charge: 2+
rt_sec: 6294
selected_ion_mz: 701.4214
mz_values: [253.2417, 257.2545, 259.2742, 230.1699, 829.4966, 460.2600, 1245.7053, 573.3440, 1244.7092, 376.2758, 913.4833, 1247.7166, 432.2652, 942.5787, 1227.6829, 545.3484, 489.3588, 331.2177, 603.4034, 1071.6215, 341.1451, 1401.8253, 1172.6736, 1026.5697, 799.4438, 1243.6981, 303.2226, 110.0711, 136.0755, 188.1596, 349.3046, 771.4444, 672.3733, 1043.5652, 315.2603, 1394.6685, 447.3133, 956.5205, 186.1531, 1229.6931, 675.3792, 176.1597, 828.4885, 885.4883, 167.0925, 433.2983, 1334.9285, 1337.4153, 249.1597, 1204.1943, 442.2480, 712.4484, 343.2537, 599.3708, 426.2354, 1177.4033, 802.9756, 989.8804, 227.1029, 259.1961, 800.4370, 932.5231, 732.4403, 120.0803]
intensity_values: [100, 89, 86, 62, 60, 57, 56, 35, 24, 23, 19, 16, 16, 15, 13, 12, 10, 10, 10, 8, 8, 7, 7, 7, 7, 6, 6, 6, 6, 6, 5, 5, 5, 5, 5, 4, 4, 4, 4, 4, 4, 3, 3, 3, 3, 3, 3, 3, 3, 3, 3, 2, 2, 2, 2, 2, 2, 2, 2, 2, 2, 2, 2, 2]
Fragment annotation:
m/z 376.2758: y1
m/z 489.3588: y2
m/z 603.4034: y3
m/z 732.4403: y4
m/z 829.4966: y5
m/z 942.5787: y6
m/z 1071.6215: y7
m/z 331.2177: b1
m/z 460.2600: b2
m/z 573.3440: b3
m/z 799.4438: b5
m/z 913.4833: b6
m/z 1026.5697: b7
m/z 442.2480: b2-H2O
m/z 303.2226: a1
m/z 432.2652: a2
m/z 545.3484: a3
m/z 771.4444: a5
m/z 885.4883: a6
m/z 1401.8253: parent
m/z 341.1451: internal PEN
m/z 230.1699: tag ion
Matches: {"(tmt)-TELPENLK(tmt)": "99%"}
PTMs: a TMT 6/10/11-plex tag on the N-terminus and a TMT 6/10/11-plex tag on K8 | Calculated mass: 1400.8281 Da | Explained intensity: 43% | Order not fixed by the main ion series: none

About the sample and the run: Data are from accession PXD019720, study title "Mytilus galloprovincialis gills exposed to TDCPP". Sample source (organism): Mytilus galloprovincialis. Sample details: run type: fraction series; material: gills; mixed conditions: control, solvent control (acetone) and TDCPP 10 µg/L at 7 and 28 days; extract: high pH reversed-phase peptide fraction; fraction: fraction 4. Digested with trypsin. MS used: LTQ Orbitrap Elite.